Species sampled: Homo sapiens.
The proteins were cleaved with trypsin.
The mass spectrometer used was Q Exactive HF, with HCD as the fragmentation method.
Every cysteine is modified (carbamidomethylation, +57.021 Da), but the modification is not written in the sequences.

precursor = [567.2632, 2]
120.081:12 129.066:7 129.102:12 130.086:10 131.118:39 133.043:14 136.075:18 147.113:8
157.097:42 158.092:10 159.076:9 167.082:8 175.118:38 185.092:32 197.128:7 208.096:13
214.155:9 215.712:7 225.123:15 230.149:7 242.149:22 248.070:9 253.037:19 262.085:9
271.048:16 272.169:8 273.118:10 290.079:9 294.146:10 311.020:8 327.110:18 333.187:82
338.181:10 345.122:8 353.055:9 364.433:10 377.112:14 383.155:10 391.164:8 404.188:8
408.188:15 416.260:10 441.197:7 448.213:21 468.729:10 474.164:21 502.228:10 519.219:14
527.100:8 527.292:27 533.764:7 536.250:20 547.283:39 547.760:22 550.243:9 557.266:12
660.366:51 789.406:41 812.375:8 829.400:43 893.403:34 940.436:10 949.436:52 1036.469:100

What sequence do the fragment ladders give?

The precursor appears at m/z 567.2632 with charge 2+; its neutral mass is 1132.512 Da.

The y series is read from the C-terminus and starts from water plus a proton (19.018):
y1 175.118: +156.100 = R
y3 333.187: +158.069 = a gap that could be A + S, or G + T
y4 448.213: +115.026 = D
y5 547.283: +99.070 = V
y6 660.366: +113.083 = L/I
y7 789.406: +129.040 = E
y8 949.436: +160.030 = C(+57.02)
y9 1036.469: +87.033 = S
Mass difference, last y ion to MH+: 97.05 = P

b ions in order from the N-terminus, measured from a proton (1.007):
b2 185.092: +184.085 = a gap that could be P + S
b3 345.122: +160.030 = C(+57.02)
b4 474.164: +129.042 = E

These steps get as far as PSCELVD<158.069>R, leaving the gaps open. Mass does not tell L from I, so L stands for either.

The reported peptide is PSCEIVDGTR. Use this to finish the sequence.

Gap 158.069 -> GT (158.069)
The peptide's calculated mass is 1132.518 Da.

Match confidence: confident
Interpreted peaks:
ion	m/z
C(cam) immonium	133.043
a2	157.097
y1-NH3	158.092
GT internal	159.076
b2-H2O	167.082
y1	175.118
b2	185.092
SC internal	248.070
CE-CO internal	262.085
CE internal	290.079
b3-H2O	327.110
y3	333.187
b3	345.122
SCE internal	377.112
y4	448.213
b4	474.164
CEIV internal	502.228
y5	547.283
y6	660.366
y7	789.406
y8	949.436
y9	1036.469